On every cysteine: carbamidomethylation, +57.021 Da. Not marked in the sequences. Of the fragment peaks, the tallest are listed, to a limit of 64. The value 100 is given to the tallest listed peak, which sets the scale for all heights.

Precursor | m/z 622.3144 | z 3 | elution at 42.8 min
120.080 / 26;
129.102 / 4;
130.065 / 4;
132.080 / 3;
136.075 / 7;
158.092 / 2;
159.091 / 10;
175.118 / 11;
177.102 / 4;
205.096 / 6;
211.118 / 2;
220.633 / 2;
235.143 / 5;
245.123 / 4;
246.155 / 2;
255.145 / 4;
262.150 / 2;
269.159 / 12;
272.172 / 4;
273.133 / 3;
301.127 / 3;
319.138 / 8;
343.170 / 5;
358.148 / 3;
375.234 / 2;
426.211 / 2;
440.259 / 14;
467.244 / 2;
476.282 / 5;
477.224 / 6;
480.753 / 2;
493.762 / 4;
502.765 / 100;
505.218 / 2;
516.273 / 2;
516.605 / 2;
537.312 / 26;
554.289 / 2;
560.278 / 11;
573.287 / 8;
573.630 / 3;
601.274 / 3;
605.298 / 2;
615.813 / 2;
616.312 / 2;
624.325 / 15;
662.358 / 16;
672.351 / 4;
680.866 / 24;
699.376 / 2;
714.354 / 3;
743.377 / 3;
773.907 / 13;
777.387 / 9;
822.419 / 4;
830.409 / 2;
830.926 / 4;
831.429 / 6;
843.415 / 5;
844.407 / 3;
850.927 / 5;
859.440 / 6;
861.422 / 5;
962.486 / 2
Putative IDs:
1) FGNWLKDARDWTISR, probability 0.99
Chemical formula: C85H125N25O23
Theoretical neutral mass: 1863.9380 Da
Precursor error: -8.9 ppm
Share of listed intensity explained: 73%
Bonds covered: 14 of 14
Neutral mass: 1863.921 Da
Interpreted peaks:
502.765  y8^2
120.080  imm F
680.866  y11^2
662.358  y5
624.325  y10^2
773.907  y12^2
175.118  y1
560.278  y9^2
159.091  imm W
777.387  y6
319.138  b3
859.440  y14^2
831.429  y13^2 isotope
205.096  b2
477.224  a4
850.927  y14-NH3^2
343.170  internal-DAR
843.415  b7-H2O
861.422  b7
476.282  y4
493.762  y8-H2O^2
672.351  y11-NH3^2
830.926  y13^2
822.419  y13-NH3^2
245.123  y2-NH3
177.102  a2
358.148  internal-GNW
601.274  b5-NH3
301.127  b3-H2O
262.150  y2
516.605  y12^3 isotope
554.289  y13^3
616.312  precursor-H2O^3
158.092  y1-NH3
375.234  y3
467.244  y7^2
516.273  y12^3
505.218  b4
615.813  y10-NH3^2

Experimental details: Derived from Homo sapiens. The protease used was trypsin. Precursors were fragmented using HCD.